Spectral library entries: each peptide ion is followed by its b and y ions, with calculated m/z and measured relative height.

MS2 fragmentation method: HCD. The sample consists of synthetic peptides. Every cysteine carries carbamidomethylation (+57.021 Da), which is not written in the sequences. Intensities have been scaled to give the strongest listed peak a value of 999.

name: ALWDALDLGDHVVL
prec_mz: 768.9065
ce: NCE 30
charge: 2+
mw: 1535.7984
ions:
- [132.102, 122, "y1"]
- [185.128, 858, "b2"]
- [231.170, 332, "y2"]
- [467.298, 293, "y4"]
- [486.235, 636, "b4"]
- [557.272, 570, "b5"]
- [582.325, 113, "y5"]
- [604.291, 163, "b11++"]
- [639.346, 555, "y6"]
- [670.356, 174, "b6"]
- [676.846, 131, "y12++"]
- [752.430, 594, "y7"]
- [785.383, 130, "b7"]
- [867.457, 964, "y8"]
- [898.467, 42, "b8"]
- [955.488, 31, "b9"]
- [980.541, 762, "y9"]
- [1051.578, 748, "y10"]
- [1166.605, 999, "y11"]
- [1207.574, 120, "b11"]
- [1306.643, 182, "b12"]
- [1352.684, 484, "y12"]
- [1405.711, 52, "b13"]

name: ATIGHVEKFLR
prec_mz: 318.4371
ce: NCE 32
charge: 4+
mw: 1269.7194
ions:
- [173.092, 60, "b2"]
- [175.119, 430, "y1"]
- [218.139, 22, "y3++"]
- [288.203, 218, "y2"]
- [310.184, 34, "y7+++"]
- [329.191, 38, "y8+++"]
- [435.271, 377, "y3"]
- [464.772, 234, "y7++"]
- [493.283, 376, "y8++"]
- [549.825, 22, "y9++"]
- [563.366, 395, "y4"]
- [692.409, 776, "y5"]
- [791.477, 999, "y6"]

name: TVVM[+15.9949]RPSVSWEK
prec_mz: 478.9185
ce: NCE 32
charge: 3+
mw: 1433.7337
ions:
- [147.113, 318, "y1"]
- [201.123, 312, "b2"]
- [276.155, 109, "y2"]
- [300.192, 7, "b3"]
- [416.714, 10, "y7++"]
- [462.235, 63, "y3"]
- [494.764, 45, "y8++"]
- [549.267, 82, "y4"]
- [568.282, 224, "y9++"]
- [603.328, 5, "b5"]
- [617.816, 999, "y10++"]
- [648.335, 15, "y5"]
- [667.350, 149, "y11++"]
- [735.367, 52, "y6"]
- [787.413, 5, "b7"]
- [832.420, 83, "y7"]
- [973.514, 9, "b9"]
- [988.521, 7, "y8"]

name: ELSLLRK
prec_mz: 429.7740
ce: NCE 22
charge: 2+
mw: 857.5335
ions:
- [147.113, 74, "y1"]
- [243.134, 197, "b2"]
- [265.195, 8, "y4++"]
- [303.214, 95, "y2"]
- [308.711, 226, "y5++"]
- [330.166, 33, "b3"]
- [356.721, 5, "b6++"]
- [365.253, 227, "y6++"]
- [416.298, 232, "y3"]
- [529.382, 133, "y4"]
- [616.414, 999, "y5"]
- [712.435, 86, "b6"]
- [729.498, 26, "y6"]

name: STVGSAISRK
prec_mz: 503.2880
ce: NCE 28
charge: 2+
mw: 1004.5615
ions:
- [147.113, 434, "y1"]
- [189.087, 263, "b2"]
- [331.203, 61, "y6++"]
- [345.177, 53, "b4"]
- [359.714, 146, "y7++"]
- [390.246, 93, "y3"]
- [409.248, 514, "y8++"]
- [459.772, 135, "y9++"]
- [574.367, 169, "y5"]
- [661.399, 288, "y6"]
- [718.421, 999, "y7"]
- [817.489, 370, "y8"]
- [859.463, 154, "b9"]

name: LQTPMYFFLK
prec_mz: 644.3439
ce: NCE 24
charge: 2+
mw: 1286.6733
ions:
- [147.113, 36, "y1"]
- [242.150, 999, "b2"]
- [260.197, 21, "y2"]
- [343.198, 432, "b3"]
- [407.265, 43, "y3"]
- [424.722, 5, "y6++"]
- [440.250, 2, "b4"]
- [473.249, 145, "y7++"]
- [523.773, 179, "y8++"]
- [554.334, 47, "y4"]
- [571.291, 6, "b5"]
- [587.802, 31, "y9++"]
- [717.397, 54, "y5"]
- [734.354, 4, "b6"]
- [848.438, 44, "y6"]
- [881.423, 4, "b7"]
- [945.490, 980, "y7"]
- [1046.538, 997, "y8"]
- [1141.575, 5, "b9"]
- [1174.597, 17, "y9"]

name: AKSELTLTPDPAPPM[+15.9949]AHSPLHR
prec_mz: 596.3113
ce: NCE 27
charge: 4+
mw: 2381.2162
ions:
- [175.119, 26, "y1"]
- [200.139, 42, "b2"]
- [372.219, 21, "b7++"]
- [386.866, 75, "y10+++"]
- [422.742, 95, "b8++"]
- [442.896, 490, "y12+++"]
- [481.238, 16, "y13+++"]
- [513.589, 390, "y14+++"]
- [522.315, 32, "y4"]
- [528.782, 14, "b10++"]
- [529.298, 46, "b5"]
- [531.269, 41, "y9++"]
- [547.272, 75, "y15+++"]
- [579.795, 907, "y10++"]
- [584.966, 23, "y16+++"]
- [609.347, 24, "y5"]
- [615.314, 90, "y11++"]
- [630.346, 84, "b6"]
- [653.328, 172, "b19+++"]
- [663.840, 999, "y12++"]
- [721.354, 147, "y13++"]
- [743.430, 193, "b7"]
- [769.880, 449, "y14++"]
- [844.477, 344, "b8"]
- [1056.557, 75, "b10"]
- [1061.531, 21, "y9"]
- [1158.584, 26, "y10"]

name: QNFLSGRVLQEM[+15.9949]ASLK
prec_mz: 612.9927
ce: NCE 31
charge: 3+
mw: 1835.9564
ions:
- [147.113, 176, "y1"]
- [243.109, 154, "b2"]
- [260.197, 68, "y2"]
- [347.229, 28, "y3"]
- [390.177, 36, "b3"]
- [411.705, 17, "y7++"]
- [468.247, 24, "y8++"]
- [624.342, 263, "y11++"]
- [667.858, 999, "y12++"]
- [694.344, 69, "y6"]
- [724.401, 411, "y13++"]
- [797.935, 285, "y14++"]
- [822.403, 82, "y7"]
- [854.956, 93, "y15++"]

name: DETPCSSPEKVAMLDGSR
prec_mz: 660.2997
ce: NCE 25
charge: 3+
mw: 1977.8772
ions:
- [175.119, 30, "y1"]
- [245.077, 196, "b2"]
- [319.172, 49, "y3"]
- [346.124, 109, "b3"]
- [434.199, 59, "y4"]
- [488.766, 22, "y9++"]
- [547.283, 47, "y5"]
- [601.814, 18, "y11++"]
- [645.330, 53, "y12++"]
- [678.324, 98, "y6"]
- [688.846, 48, "y13++"]
- [749.361, 86, "y7"]
- [768.861, 71, "y14++"]
- [777.272, 22, "b7"]
- [817.387, 999, "y15++"]
- [848.429, 27, "y8"]
- [867.911, 192, "y16++"]

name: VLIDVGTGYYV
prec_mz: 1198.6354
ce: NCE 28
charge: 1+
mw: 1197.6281
ions:
- [213.160, 308, "b2"]
- [281.150, 369, "y2"]
- [441.271, 999, "b4"]
- [540.339, 472, "b5"]
- [597.361, 229, "b6"]
- [602.282, 136, "y5"]
- [659.304, 491, "y6"]
- [698.408, 365, "b7"]
- [755.430, 497, "b8"]
- [758.372, 319, "y7"]
- [873.399, 144, "y8"]
- [918.493, 638, "b9"]
- [1081.556, 196, "b10"]

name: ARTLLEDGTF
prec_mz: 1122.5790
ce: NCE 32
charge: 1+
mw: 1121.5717
ions:
- [228.146, 42, "b2"]
- [329.193, 38, "b3"]
- [568.225, 22, "y5"]
- [684.404, 111, "b6"]
- [799.431, 999, "b7"]
- [856.452, 30, "b8"]
- [957.500, 53, "b9"]